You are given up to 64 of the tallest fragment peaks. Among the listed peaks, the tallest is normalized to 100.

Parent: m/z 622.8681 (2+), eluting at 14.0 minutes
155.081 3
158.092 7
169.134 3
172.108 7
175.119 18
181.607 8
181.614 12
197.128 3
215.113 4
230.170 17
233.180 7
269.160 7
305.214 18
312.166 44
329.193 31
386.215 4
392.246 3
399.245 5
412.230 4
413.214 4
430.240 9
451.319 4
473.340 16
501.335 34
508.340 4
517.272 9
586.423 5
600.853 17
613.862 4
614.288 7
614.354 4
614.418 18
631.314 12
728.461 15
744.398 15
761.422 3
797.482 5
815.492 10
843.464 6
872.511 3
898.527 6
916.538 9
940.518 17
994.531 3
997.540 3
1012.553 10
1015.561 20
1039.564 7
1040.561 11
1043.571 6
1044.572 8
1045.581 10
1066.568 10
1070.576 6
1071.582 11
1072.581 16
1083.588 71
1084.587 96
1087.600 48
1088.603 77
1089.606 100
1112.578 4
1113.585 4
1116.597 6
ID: [TMTpro]-PVINSTPGR (0.99)
PTMs: a TMTpro tag on the N-terminus
Theoretical neutral mass: 1243.7209 Da
Intensity explained: 32%
Protein match: Cell division cycle 5-like protein (CDC5L, Q99459)
Residues: 433-441
Species: Homo sapiens
Residues whose order the peaks leave open: P7-G8
Peaks accounted for:
155.081 3 unknown
158.092 7 y1-NH3
169.134 3 unknown
172.108 7 unknown
175.119 18 y1
181.607 8 unknown
181.614 12 unknown
197.128 3 unknown
215.113 4 y2-NH3
230.170 17 unknown
233.180 7 unknown
269.160 7 unknown
305.214 18 tag ion
312.166 44 y3-NH3
329.193 31 y3
386.215 4 unknown
392.246 3 unknown
399.245 5 unknown
412.230 4 y4-H2O
413.214 4 y4-NH3
430.240 9 y4
451.319 4 unknown
473.340 16 a2
501.335 34 b2
508.340 4 unknown
517.272 9 y5
586.423 5 a3
600.853 17 unknown
613.862 4 precursor-H2O++
614.288 7 y6-NH3
614.354 4 precursor-NH3++
614.418 18 b3
631.314 12 y6
728.461 15 b4
744.398 15 y7
761.422 3 unknown
797.482 5 b5-H2O
815.492 10 b5
843.464 6 y8
872.511 3 unknown
898.527 6 b6-H2O
916.538 9 b6
940.518 17 unknown
994.531 3 unknown
997.540 3 unknown
1012.553 10 unknown
1015.561 20 unknown
1039.564 7 unknown
1040.561 11 unknown
1043.571 6 unknown
1044.572 8 unknown
1045.581 10 unknown
1066.568 10 unknown
1070.576 6 unknown
1071.582 11 unknown
1072.581 16 unknown
1083.588 71 unknown
1084.587 96 unknown
1087.600 48 unknown
1088.603 77 unknown
1089.606 100 unknown
1112.578 4 unknown
1113.585 4 unknown
1116.597 6 unknown

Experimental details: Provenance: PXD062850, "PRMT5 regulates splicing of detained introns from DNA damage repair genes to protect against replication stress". Sample from Homo sapiens. The sample: material: Merkel cell carcinoma cells. Protein cleavage by trypsin. These are HCD spectra acquired on Orbitrap Eclipse.